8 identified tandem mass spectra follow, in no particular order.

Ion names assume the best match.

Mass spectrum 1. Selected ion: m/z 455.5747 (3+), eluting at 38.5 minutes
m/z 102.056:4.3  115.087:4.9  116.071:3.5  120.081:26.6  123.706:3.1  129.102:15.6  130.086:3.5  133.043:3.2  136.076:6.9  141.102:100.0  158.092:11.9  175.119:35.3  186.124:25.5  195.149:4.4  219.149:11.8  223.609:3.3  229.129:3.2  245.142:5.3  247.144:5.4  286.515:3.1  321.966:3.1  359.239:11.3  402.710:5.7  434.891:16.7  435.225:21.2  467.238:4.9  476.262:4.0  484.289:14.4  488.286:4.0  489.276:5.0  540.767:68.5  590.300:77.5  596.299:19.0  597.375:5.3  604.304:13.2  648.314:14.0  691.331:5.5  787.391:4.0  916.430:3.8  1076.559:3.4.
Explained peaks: 102.06 is immonium E, 120.08 is immonium F, 133.04 is immonium C(cam), 158.09 is y1-17, 175.12 is y1, 186.12 is b2, 219.15 is internal-VF-28, 229.13 is y2-17, 247.14 is internal-VF, 359.24 is y3, 402.71 is y6^2, 488.29 is y4, 540.77 is y8^2, 590.30 is y9^2, 648.31 is y5, 787.39 is y6-17, 916.43 is y7-17
Match: GKVFERC[Carbamidomethyl]ELAR (confident, 99%)
Modifications: carbamidomethylation on C7 | Backbone bonds with an ion: 7 of 10 | Protein's organism: Homo sapiens | Residues whose order the peaks leave open: G1-K2, F4-E5, L9-A10

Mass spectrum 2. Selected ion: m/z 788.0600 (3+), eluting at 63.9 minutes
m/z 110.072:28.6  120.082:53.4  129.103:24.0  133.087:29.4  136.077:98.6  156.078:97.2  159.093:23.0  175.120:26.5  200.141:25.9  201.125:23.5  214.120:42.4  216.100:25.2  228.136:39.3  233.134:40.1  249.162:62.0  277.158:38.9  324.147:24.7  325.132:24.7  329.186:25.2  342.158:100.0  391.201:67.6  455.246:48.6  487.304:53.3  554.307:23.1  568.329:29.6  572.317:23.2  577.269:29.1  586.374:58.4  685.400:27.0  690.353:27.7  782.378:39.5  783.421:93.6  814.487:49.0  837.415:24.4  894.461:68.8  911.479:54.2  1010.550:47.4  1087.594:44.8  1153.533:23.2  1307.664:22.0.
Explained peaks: 110.07 is immonium H, 120.08 is immonium F, 136.08 is immonium Y, 156.08 is y1, 159.09 is immonium W, 200.14 is internal-LN-28, 216.10 is internal-QS, 228.14 is internal-LN, 249.16 is a2, 277.16 is b2, 324.15 is y2-18, 329.19 is internal-SQL, 342.16 is y2, 391.20 is b3, 455.25 is y3, 568.33 is y4, 690.35 is b6, 782.38 is precursor-17^3, 783.42 is y6, 837.42 is b7, 894.46 is y7-17, 911.48 is y7, 1010.55 is y8, 1153.53 is b11
Match: YLNIDAFGSDGAQVQSQLLWH (confident, 99%)
Modifications: none | Backbone bonds with an ion: 12 of 20 | Protein's organism: Homo sapiens | Residues whose order the peaks leave open: Y1-L2, I4-A6, G8-G11, A12-Q13, S16-Q17

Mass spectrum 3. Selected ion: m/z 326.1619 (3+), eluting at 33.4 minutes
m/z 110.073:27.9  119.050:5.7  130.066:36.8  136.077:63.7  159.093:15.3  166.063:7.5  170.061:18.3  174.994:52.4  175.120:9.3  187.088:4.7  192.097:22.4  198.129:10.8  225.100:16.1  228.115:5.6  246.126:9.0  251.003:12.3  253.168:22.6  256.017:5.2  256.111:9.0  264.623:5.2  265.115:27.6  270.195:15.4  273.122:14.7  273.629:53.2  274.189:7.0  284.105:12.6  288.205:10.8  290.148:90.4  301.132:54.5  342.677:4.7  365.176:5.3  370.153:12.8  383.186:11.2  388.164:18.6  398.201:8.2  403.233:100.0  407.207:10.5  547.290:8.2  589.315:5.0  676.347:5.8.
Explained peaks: 110.07 is immonium H, 136.08 is immonium Y, 159.09 is immonium W, 225.10 is internal-HS, 270.20 is internal-LR, 273.12 is y2-17, 290.15 is y2, 301.13 is b2, 370.15 is b3-18, 388.16 is b3, 398.20 is y6-18^2, 403.23 is y3, 407.21 is y6^2, 589.32 is y4, 676.35 is y5
Match: YHSWLRD (confident, 99%)
Modifications: none | Backbone bonds with an ion: 5 of 6 | Protein's organism: Homo sapiens | Residues whose order the peaks leave open: R6-D7

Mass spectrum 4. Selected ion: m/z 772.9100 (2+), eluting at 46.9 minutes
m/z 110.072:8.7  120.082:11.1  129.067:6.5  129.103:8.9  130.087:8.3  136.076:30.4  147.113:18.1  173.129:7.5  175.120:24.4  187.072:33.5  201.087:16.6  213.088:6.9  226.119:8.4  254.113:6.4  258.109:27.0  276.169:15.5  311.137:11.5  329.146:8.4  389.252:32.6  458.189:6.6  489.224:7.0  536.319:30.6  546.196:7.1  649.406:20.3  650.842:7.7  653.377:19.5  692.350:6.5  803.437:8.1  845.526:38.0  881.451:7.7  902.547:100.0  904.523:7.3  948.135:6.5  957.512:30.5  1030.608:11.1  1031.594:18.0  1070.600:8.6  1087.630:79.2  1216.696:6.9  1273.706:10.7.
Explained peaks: 120.08 is immonium F, 129.07 is internal-AG, 175.12 is y1, 187.07 is internal-GE, 201.09 is b2, 254.11 is b3-18, 258.11 is internal-AGE, 276.17 is y2, 311.14 is b4-18, 329.15 is b4, 389.25 is y3, 458.19 is b5, 536.32 is y4, 649.41 is y5, 845.53 is y7, 902.55 is y8, 1030.61 is y9, 1070.60 is y10-17, 1087.63 is y10, 1273.71 is y12
Match: EAAGEGQGPVLFLTR (confident, 99%)
Modifications: none | Backbone bonds with an ion: 12 of 14 | Protein's organism: Homo sapiens | Residues whose order the peaks leave open: E1-A2, P9-V10

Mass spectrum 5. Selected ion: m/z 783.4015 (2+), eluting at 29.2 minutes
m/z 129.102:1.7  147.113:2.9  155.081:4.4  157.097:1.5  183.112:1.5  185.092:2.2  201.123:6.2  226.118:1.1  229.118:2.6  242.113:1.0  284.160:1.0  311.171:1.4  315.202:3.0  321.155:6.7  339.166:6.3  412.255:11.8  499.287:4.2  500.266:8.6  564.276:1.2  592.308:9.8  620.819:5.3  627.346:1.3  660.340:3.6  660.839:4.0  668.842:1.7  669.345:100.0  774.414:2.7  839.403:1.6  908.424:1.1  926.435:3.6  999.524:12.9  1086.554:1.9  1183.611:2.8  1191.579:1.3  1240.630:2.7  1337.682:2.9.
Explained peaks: 129.10 is y1-18, 147.11 is y1, 155.08 is internal-PG, 157.10 is internal-PS-28, 185.09 is internal-PS, 201.12 is a2, 226.12 is internal-PQ, 229.12 is b2, 242.11 is internal-GPS, 315.20 is y3, 339.17 is internal-PGPS, 412.26 is y4, 499.29 is y5, 500.27 is y9^2, 564.28 is internal-PGPSPQ, 592.31 is y11^2, 620.82 is y12^2, 627.35 is y6, 660.34 is y13-18^2, 660.84 is y13-18^2+i, 669.35 is y13^2, 774.41 is y7, 999.52 is y9, 1086.55 is y10, 1183.61 is y11, 1240.63 is y12, 1337.68 is y13
Match: Q[Deamidated]VPGPSPQFQSPPAK (confident, 99%)
Modifications: deamidation on Q1 | Backbone bonds with an ion: 11 of 14 | Protein's organism: Homo sapiens | Residues whose order the peaks leave open: Q1-V2, P7-Q8, P13-A14

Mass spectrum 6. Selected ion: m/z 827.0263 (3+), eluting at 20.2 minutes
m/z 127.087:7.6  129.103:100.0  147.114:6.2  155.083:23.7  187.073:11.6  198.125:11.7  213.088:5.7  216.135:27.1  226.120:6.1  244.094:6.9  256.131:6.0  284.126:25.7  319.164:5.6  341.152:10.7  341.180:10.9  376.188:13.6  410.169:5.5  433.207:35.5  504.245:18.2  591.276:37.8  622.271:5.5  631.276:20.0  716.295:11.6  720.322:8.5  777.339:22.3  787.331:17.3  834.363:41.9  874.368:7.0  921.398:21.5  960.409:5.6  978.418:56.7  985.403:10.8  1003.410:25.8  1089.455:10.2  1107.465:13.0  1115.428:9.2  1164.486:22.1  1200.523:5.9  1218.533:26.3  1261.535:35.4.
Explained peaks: 127.09 is internal-PG-28, 129.10 is y1-18, 147.11 is y1, 155.08 is internal-PG, 187.07 is internal-GE, 198.13 is b2-18, 213.09 is internal-PD, 216.14 is b2, 244.09 is internal-GEG, 284.13 is internal-EPG, 319.16 is y3, 376.19 is y4, 433.21 is y5, 504.25 is y6, 591.28 is y7, 622.27 is y15-18^2, 631.28 is y15^2, 716.30 is internal-PDKDME, 720.32 is y8, 777.34 is y9, 834.36 is y10, 921.40 is y11, 960.41 is y12-18, 978.42 is y12, 1089.46 is y13-18, 1107.47 is y13, 1164.49 is y14, 1200.52 is b11-18, 1218.53 is b11, 1261.54 is y15
Match: SKPDKDMEASEPGEGSGGESAGGGDK (confident, 99%)
Modifications: none | Backbone bonds with an ion: 15 of 25 | Protein's organism: Homo sapiens | Residues whose order the peaks leave open: S1-K2, P3-E11, G24-D25

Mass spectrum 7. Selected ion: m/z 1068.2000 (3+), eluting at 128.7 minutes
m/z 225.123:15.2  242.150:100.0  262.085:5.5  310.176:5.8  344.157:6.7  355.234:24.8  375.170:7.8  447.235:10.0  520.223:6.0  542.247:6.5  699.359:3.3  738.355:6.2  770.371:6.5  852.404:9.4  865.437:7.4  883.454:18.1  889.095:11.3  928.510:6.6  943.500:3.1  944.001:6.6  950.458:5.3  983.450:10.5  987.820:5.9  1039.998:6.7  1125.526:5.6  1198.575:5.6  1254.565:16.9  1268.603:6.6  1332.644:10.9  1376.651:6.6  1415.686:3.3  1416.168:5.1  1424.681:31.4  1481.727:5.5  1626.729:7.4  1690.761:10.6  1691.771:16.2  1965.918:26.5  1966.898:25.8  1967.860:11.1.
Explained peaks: 225.12 is b2-17, 242.15 is b2, 310.18 is y2, 355.23 is b3, 447.24 is y3, 542.25 is internal-PLESD, 738.36 is y5, 852.40 is y6, 983.45 is y16^2, 987.82 is y26^3, 1040.00 is y17^2, 1125.53 is y8, 1254.57 is y9, 1332.64 is y23^2, 1415.69 is y25-18^2, 1416.17 is y25-17^2, 1424.68 is y11, 1626.73 is y13, 1965.92 is y16
Match: LQLPSPTATSQLPLESDAVEC[Carbamidomethyl]LNYQHYK (fairly confident, 90%)
Modifications: carbamidomethylation on C21 | Backbone bonds with an ion: 13 of 27 | Protein's organism: Homo sapiens | Residues whose order the peaks leave open: L1-Q2, P4-S5, P6-Q11, P13-E15, S16-D17, A18-V19, C21-L22, Y24-Q25, Y27-K28

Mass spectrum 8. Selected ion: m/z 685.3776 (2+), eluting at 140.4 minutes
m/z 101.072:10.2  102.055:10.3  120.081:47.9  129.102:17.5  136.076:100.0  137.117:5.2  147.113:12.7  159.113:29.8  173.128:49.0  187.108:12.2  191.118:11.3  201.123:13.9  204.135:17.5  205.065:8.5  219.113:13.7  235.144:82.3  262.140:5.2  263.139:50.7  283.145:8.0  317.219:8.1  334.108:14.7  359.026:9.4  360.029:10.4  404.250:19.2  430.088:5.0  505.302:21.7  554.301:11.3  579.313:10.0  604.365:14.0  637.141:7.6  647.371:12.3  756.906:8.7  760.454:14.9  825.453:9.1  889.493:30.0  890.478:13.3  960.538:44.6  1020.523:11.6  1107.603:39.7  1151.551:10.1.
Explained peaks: 102.06 is immonium E, 120.08 is immonium F, 129.10 is y1-18, 136.08 is immonium Y, 147.11 is y1, 173.13 is internal-VT-28, 187.11 is y2-17, 191.12 is internal-FA-28, 201.12 is internal-VT, 204.14 is y2, 219.11 is internal-FA, 235.14 is a2, 263.14 is b2, 317.22 is y3, 404.25 is y4, 505.30 is y5, 554.30 is y10^2, 604.37 is y6, 760.45 is y7, 889.49 is y8, 960.54 is y9, 1107.60 is y10
Match: VYFAERVTSLGK (confident, 99%)
Modifications: none | Backbone bonds with an ion: 10 of 11 | Protein's organism: Homo sapiens | Residues whose order the peaks leave open: V1-Y2

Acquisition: Organism of origin: Homo sapiens. Fragmentation was done with HCD.